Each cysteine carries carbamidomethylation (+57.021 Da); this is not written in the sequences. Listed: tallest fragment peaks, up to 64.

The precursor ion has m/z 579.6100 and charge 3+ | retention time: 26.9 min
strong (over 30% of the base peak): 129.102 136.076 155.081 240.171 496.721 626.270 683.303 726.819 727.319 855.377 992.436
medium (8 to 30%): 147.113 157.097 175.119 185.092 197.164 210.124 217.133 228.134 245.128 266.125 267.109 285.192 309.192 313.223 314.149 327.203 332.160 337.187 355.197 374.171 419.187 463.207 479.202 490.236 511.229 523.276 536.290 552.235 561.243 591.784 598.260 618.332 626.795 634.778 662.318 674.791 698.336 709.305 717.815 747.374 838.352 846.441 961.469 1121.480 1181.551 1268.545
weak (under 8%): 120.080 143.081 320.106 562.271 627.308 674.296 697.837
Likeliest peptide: (+43.01)-KISPFEHQTYCQR [98%]
Modified residues: carbamylation on the N-terminus
Theoretical neutral mass: 1735.8100 Da
Share of listed intensity explained: 60%
Measured neutral mass: 1735.808 Da
Stretches of unproven order: K1-I2, C11-Q12
Fragment assignments: {"imm(F)": 120.08, "imm(Y)": 136.08, "internal SP-CO": 157.10, "y(1)": 175.12, "internal SP": 185.09, "internal PF-CO": 217.13, "internal PF": 245.13, "internal HQ": 266.13, "internal EH": 267.11, "b(2)": 285.19, "internal SPF-H2O": 314.15, "internal SPF": 332.16, "b(3)-NH3": 355.20, "internal PFE": 374.17, "y(6)-H2O++": 419.19, "y(3)": 463.21, "y(7)++": 496.72, "internal PFEH": 511.23, "y(8)-H2O++": 552.24, "y(8)++": 561.24, "y(4)": 626.27, "y(9)++": 634.78, "y(10)-H2O++": 674.30, "y(10)-NH3++": 674.79, "y(10)++": 683.30, "y(5)-H2O": 709.31, "y(11)++": 726.82, "y(5)": 727.32, "y(6)-NH3": 838.35, "y(6)": 855.38, "y(7)": 992.44, "y(8)": 1121.48, "y(9)": 1268.55}

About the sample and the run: Derived from Homo sapiens. Recorded for this sample: clinical group: histologically normal; time: adult; material: natural killer cells; extract: basic reversed-phase peptide fractionation; method: basic reversed-phase fractionation, LTQ Orbitrap Elite; fraction: 12. Peptides were produced with trypsin as the protease. Fragmentation type: HCD.